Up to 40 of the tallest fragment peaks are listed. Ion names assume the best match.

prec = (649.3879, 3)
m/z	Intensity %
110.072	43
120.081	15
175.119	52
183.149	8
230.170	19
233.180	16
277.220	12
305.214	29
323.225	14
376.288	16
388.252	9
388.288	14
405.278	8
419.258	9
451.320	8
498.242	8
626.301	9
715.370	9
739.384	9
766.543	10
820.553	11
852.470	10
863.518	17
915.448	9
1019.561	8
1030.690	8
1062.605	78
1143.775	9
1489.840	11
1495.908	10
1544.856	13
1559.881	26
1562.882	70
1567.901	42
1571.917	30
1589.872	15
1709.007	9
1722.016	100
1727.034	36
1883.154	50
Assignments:
* 110.072 = H immonium
* 175.119 = y1
* 305.214 = tag ion
* 498.242 = y4
* 626.301 = y5
* 739.384 = y6
* 820.553 = b2-CH4SO
* 852.470 = y7
* 1030.690 = b4-CH4SO
* 1062.605 = y9
* 1143.775 = b5-CH4SO
First choice: (tmtpro)-M(ox)K(tmtpro)PILLQGHER
ID confidence: 99%
Alternative assignments: none close
Chemical formula: C74[13C]14H150N20[15N]4O22S | Mass error: -0.5 ppm | Share of listed intensity explained: 30% | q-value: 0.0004 | From protein: Eukaryotic translation initiation factor 3 subunit I (EIF3I, A0A9F2WDI5) | Measured neutral mass: 1945.142 Da | Order not fixed by the main ion series: M1-K2, P3-I4, G8-E10

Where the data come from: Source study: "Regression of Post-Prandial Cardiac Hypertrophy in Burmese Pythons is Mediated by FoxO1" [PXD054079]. The sample was prepared from Python bivittatus. Sample details: material: heart ventricle tissue; mixed: pooled feeding timepoints (TMT multiplex). Peptides were generated by digestion with trypsin. Measured on Q Exactive HF-X. Where isotope peaks gave a fragment's charge, it was converted to its singly charged m/z.